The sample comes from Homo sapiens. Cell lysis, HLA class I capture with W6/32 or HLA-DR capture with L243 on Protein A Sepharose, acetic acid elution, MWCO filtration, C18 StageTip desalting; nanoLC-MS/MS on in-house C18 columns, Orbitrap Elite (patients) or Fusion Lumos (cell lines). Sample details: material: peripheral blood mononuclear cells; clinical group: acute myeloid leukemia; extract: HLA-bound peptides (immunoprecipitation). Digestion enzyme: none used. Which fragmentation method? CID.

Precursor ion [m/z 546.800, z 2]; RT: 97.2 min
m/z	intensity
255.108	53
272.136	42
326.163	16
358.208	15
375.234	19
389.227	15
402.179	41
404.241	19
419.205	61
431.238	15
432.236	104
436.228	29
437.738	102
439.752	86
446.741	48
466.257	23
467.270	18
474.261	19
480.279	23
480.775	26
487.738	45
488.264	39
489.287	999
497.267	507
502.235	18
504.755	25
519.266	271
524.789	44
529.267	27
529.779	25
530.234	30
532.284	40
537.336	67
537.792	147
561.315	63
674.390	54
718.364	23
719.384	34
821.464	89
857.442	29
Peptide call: DRFIWRTV
Estimated confidence: very high
Alternatives: nothing close
Calculated mass: 1091.5876 Da; Intensity explained: 56%; Bond coverage: 7 of 7; Protein's organism: Homo sapiens; Observed mass: 1091.585 Da
Peak assignments:
255.108 → b2-NH3
272.136 → b2
358.208 → y3-NH3
375.234 → y3
402.179 → b3-NH3
419.205 → b3
437.738 → b6^2
480.279 → y7-H2O^2
480.775 → y7-NH3^2
488.264 → b7^2
489.287 → y7^2
532.284 → b4
537.792 → precursor-H2O^2
561.315 → y4
674.390 → y5
718.364 → b5
821.464 → y6
857.442 → b6-NH3